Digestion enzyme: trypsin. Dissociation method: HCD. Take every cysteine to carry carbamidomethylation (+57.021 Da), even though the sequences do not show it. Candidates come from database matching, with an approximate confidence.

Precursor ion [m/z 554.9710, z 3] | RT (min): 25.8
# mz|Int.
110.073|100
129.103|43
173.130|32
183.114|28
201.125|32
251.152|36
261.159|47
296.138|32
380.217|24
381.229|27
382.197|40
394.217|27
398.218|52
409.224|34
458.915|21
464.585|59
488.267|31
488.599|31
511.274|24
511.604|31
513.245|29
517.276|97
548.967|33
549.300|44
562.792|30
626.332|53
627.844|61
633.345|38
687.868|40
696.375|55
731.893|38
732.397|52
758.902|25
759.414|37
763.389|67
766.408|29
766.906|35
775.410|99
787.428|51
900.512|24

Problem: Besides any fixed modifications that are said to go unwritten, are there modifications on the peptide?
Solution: No, nothing to report.

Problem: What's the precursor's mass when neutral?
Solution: 1661.891 Da, calculated as (m/z − 1.00728) × 3.

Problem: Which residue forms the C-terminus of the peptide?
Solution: K, that is, lysine.

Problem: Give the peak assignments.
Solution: y2 (261.159) | y3 (398.218) | y4 (513.245) | y5 (626.332) | y6 (763.389) | y6 2+ (382.197) | y10 2+ (627.844) | y11 2+ (696.375) | y11 3+ (464.585) | y12 2+ (731.893) | y12 3+ (488.267) | y13 2+ (775.410) | y13 3+ (517.276) | b2 (201.125) | b4 (409.224) | b7 (787.428) | b7 2+ (394.217) | b8 (900.512) | b11 2+ (633.345) | b13 2+ (758.902) | y1-H2O (129.103) | y9-NH3 2+ (562.792) | y13-H2O 2+ (766.408) | b2-H2O (183.114) | a2 (173.130) | a4 (381.229) | parent-H2O 3+ (548.967) | parent-NH3 3+ (549.300) | internal HL (251.152) | internal SAH (296.138) | imm. H (110.073) | y12 3+ 13C (488.599) | y12 2+ 13C (732.397) | y13-H2O 2+ 13C (766.906)

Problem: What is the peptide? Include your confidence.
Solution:
- ISAHLQHLHLDHNK: almost certain, 99%